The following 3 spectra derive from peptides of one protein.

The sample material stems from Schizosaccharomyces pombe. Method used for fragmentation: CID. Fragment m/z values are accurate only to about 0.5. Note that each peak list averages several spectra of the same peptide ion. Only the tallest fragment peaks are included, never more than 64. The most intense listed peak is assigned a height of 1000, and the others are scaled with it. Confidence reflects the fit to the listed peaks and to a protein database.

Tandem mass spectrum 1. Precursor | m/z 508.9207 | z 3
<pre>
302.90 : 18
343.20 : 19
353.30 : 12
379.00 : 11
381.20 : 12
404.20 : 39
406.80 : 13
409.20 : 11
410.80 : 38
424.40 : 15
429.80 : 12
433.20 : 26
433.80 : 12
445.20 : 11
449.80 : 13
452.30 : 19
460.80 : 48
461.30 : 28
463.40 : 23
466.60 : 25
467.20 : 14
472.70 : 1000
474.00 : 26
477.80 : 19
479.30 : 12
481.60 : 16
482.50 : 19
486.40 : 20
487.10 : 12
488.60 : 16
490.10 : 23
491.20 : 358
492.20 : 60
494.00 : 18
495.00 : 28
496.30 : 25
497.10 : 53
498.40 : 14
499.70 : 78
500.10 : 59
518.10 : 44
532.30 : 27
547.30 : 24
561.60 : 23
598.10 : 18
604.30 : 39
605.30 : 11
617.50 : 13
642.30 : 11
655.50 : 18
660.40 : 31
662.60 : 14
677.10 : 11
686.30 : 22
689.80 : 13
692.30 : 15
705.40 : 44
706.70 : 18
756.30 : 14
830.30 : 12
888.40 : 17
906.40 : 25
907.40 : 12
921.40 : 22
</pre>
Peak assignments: 404.20: y(3), 410.80: b(7)^2, 433.20: y(7)^2, 461.30: b(8)^2, 491.20: y(4), 492.20: y(4)+i, 547.30: b(5), 604.30: y(5), 605.30: y(5)+i, 660.40: b(6), 705.40: y(6), 921.40: b(8)
Possible peptides: {"KPSSFIC(cam)TISNDR": 0.99}

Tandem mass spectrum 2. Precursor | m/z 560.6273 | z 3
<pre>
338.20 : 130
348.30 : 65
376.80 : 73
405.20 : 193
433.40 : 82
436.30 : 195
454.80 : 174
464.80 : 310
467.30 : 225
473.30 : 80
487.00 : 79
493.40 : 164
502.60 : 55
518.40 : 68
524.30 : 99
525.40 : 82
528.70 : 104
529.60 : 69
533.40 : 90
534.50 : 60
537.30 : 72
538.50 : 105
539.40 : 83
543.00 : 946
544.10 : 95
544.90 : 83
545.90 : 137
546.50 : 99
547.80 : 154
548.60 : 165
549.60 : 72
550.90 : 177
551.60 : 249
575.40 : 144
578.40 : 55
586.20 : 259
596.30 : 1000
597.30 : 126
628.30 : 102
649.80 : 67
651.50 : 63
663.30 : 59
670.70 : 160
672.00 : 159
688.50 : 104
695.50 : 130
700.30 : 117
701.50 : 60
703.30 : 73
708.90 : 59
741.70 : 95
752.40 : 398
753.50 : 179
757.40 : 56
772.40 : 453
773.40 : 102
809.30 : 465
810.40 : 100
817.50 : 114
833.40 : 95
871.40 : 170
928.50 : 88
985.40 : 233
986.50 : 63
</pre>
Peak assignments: 338.20: y(2), 348.30: y(5)^2, 376.80: y(6)^2, 405.20: y(7)^2, 436.30: b(8)^2, 454.80: y(8)^2, 464.80: b(9)^2, 467.30: y(3), 473.30: b(4), 493.40: b(10)^2, 543.00: b(11)^2, 547.80: y(10)^2, 578.40: y(4)-18, 586.20: b(5), 596.30: y(4), 597.30: y(4)+i, 672.00: b(13)^2, 695.50: y(5), 752.40: y(6), 772.40: b(7), 773.40: b(7)+i, 809.30: y(7), 810.40: y(7)+i, 871.40: b(8), 928.50: b(9), 985.40: b(10), 986.50: b(10)+i
Possible peptides: {"LM(ox)VLLGEVGGVEEYR": 0.99}

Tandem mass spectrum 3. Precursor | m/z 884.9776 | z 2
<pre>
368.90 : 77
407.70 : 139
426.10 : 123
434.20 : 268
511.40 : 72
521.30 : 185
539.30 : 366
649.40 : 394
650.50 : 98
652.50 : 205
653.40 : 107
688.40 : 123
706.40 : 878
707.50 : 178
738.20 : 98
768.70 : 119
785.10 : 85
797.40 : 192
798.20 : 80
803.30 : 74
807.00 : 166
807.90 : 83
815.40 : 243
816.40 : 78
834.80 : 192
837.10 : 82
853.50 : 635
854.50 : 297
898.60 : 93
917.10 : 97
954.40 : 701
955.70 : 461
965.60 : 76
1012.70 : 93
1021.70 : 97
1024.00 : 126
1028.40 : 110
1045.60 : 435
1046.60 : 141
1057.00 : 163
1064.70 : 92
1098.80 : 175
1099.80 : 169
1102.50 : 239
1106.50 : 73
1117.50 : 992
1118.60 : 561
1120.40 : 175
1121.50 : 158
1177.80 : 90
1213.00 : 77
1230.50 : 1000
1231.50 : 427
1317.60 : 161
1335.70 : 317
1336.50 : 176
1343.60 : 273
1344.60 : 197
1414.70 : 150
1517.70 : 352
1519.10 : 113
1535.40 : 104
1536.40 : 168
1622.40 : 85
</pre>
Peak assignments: 426.10: b(5), 434.20: y(4), 511.40: a(6), 521.30: b(6)-18, 539.30: b(6), 649.40: y(6), 650.50: y(6)+i, 652.50: b(7), 653.40: b(7)+i, 688.40: y(7)-18, 706.40: y(7), 707.50: y(7)+i, 797.40: b(8)-18, 815.40: b(8), 816.40: b(8)+i, 853.50: y(8), 854.50: y(8)+i, 898.60: b(9)-18, 954.40: y(9), 1045.60: b(10)-18, 1046.60: b(10)-18+i, 1102.50: b(11)-18, 1117.50: y(10), 1118.60: y(10)+i, 1120.40: b(11), 1230.50: y(11), 1231.50: y(11)+i, 1317.60: b(13)-18, 1335.70: b(13), 1336.50: b(13)+i, 1343.60: y(12), 1344.60: y(12)+i, 1414.70: y(13), 1517.70: b(15)-18
Possible peptides: {"PSVAAIIYTFGSQSISK": 0.99}

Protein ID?
Probable ATP-citrate synthase subunit 1 (SPBC1703.07, Q9P7W3).

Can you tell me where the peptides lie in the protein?
PSVAAIIYTFGSQSISK (44-60), LMVLLGEVGGVEEYR (232-246), KPSSFICTISNDR (356-368).

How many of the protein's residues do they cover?
7% of the protein: 45 of 615 residues.